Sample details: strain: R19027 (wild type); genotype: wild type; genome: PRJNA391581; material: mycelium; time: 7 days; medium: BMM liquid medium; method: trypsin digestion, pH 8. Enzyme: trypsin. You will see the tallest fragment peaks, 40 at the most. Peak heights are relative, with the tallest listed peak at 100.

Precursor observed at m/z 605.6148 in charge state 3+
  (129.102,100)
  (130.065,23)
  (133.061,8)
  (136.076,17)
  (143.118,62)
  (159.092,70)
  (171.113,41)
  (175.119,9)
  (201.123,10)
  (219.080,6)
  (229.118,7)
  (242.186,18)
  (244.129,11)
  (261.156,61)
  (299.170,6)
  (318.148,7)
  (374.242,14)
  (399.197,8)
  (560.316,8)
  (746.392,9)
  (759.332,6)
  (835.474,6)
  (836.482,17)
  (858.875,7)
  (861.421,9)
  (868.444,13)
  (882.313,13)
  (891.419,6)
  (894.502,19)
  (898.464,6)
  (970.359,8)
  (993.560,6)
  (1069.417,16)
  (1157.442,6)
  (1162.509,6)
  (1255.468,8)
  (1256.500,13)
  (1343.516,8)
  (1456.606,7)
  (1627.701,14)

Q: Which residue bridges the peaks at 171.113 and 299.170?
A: Delta = 128.057; match: glutamine (Q) (residue mass 128.059).

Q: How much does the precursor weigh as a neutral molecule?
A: 1813.823 Da, from (m/z − 1.00728) × 3.

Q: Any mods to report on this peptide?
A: Yes. Modification(s): oxidation on M5.

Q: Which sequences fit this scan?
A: VAQAM[Oxidation]HDQGDWWIKN (almost certain)

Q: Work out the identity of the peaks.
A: {"159.09": "imm. W", "143.12": "a2", "261.16": "y2", "171.11": "b2", "242.19": "internal-IK", "1069.42": "b10", "1627.70": "y13-17", "374.24": "y3", "244.13": "y2-17", "861.42": "y6", "746.39": "y5", "560.32": "y4", "133.06": "y1", "219.08": "internal-AM[Oxidation]", "299.17": "b3"}

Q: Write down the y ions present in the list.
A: y1, y2, y3, y4, y5 and y6.

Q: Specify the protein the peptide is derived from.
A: Glutamate dehydrogenase (SMACR_07546, A0A8S9A0U9), residues 440 to 454.